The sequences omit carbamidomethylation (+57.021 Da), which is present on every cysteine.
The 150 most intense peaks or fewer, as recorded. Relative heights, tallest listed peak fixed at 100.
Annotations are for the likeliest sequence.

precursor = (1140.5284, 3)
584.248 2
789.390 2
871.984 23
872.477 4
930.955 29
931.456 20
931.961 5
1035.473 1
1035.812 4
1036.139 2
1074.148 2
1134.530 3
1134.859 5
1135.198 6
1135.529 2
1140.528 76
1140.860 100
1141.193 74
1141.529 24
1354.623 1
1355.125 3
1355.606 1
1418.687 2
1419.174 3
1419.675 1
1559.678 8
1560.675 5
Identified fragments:
b5	584.248
y13²⁺	789.390
y16²⁺	930.955
y16²⁺+i	931.456
y16²⁺+2i	931.961
b19²⁺	1035.473
prec-H2O³⁺	1134.530
prec-H2O³⁺+i	1134.859
prec-H2O³⁺+2i	1135.198
prec-H2O³⁺+3i	1135.529
prec³⁺	1140.528
prec³⁺+i	1140.860
prec³⁺+2i	1141.193
prec³⁺+3i	1141.529
y24²⁺	1354.623
b12-H2O	1355.606
y25²⁺	1418.687
b14	1559.678
b14+i	1560.675
Proposed peptide: TVDHMKEEAANFADPADRASQEEEFALELR (tentative)
Observed mass: 3418.563 Da

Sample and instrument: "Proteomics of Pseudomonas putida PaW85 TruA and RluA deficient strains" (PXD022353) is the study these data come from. The sample comes from Pseudomonas putida KT2440. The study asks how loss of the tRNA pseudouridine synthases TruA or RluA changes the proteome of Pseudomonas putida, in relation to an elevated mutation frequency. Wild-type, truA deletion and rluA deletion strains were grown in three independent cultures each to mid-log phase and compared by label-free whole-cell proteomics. Sample conditions: strain: PaW85 (KT2440 isogenic); material: whole cells; genotype: truA deletion; medium: M9 glucose + casamino acids; time: mid-log phase. The protease here was trypsin. Acquired on LTQ Orbitrap XL.